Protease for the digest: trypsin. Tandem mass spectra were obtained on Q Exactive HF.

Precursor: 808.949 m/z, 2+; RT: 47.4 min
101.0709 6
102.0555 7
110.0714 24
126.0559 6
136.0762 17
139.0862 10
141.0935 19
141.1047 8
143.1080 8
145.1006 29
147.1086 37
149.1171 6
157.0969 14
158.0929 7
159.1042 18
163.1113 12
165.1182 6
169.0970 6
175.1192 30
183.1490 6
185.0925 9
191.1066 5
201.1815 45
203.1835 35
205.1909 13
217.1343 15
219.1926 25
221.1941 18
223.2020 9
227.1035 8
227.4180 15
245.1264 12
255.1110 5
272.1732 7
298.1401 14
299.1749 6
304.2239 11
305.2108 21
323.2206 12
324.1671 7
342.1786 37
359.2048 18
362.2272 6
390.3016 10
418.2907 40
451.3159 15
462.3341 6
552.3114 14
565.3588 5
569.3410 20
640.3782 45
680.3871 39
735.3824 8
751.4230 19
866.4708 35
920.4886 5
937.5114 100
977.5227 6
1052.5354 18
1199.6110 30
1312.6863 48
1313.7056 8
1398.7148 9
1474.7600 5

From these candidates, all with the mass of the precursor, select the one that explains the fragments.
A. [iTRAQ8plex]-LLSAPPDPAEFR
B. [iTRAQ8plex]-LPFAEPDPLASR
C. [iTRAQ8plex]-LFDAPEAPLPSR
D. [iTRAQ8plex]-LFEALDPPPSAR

C fits best. Matched ions (b and y): 3 for A, 3 for B, 13 for C and 5 for D.

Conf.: very high
Fragment assignments: 937.5114 -> y9, 640.3782 -> y6, 418.2907 -> b1, 680.3871 -> b3, 342.1786 -> y3-NH3, 866.4708 -> y8, 1199.6110 -> y11, 175.1192 -> y1, 305.2108 -> tag ion, 569.3410 -> y5, 751.4230 -> b4, 359.2048 -> y3, 1052.5354 -> y10, 157.0969 -> int(PS-CO), 298.1401 -> int(APE), 552.3114 -> y5-NH3, 245.1264 -> y2-NH3, 390.3016 -> a1, 185.0925 -> int(PS), 227.1035 -> int(PE), 102.0555 -> immonium E, 158.0929 -> y1-NH3, 977.5227 -> b6, 169.0970 -> int(AP), 565.3588 -> b2, 920.4886 -> y9-NH3